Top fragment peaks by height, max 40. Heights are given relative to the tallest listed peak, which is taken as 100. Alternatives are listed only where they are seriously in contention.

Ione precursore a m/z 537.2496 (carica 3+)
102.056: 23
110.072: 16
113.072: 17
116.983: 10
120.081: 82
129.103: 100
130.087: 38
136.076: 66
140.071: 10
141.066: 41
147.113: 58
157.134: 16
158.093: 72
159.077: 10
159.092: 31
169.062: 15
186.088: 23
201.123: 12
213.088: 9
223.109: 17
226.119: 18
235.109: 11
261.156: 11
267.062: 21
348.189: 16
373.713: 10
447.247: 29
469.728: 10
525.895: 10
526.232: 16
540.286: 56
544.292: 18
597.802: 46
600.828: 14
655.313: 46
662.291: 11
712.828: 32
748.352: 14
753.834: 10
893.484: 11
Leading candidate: NADN(+0.98)DWFRLESNK, probability 0.99
Modifications: deamidation on N4
Formula: C69H100N20O25
Monoisotopic mass: 1608.7168 Da
Precursor mass error: +6.3 ppm
Matched intensity: 66%
Backbone bonds with an ion: 10 of 12
Source protein: Ubiquitin-fold modifier-conjugating enzyme 1 (UFC1, Q9Y3C8)
Residues: 48-60
Organism: Homo sapiens
Observed mass: 1608.727 Da
Peaks accounted for: 129.103 (y1-H2O) | 120.081 (imm(F)) | 158.093 (a2) | 147.113 (y1) | 540.286 (y8++) | 655.313 (y10++) | 597.802 (y9++) | 130.087 (y1-NH3) | 712.828 (y11++) | 159.092 (imm(W)) | 447.247 (y7++) | 186.088 (b2) | 102.056 (imm(E)) | 348.189 (y3) | 169.062 (b2-NH3) | 748.352 (y12++) | 261.156 (y2) | 893.484 (y7) | 373.713 (y6++)

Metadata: The sample was obtained from Homo sapiens. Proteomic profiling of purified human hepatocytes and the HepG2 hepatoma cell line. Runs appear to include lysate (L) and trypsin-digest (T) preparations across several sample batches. Sample conditions: method: Q Exactive, LC-MS/MS. Proteolytic enzyme: trypsin. Acquired with HCD fragmentation.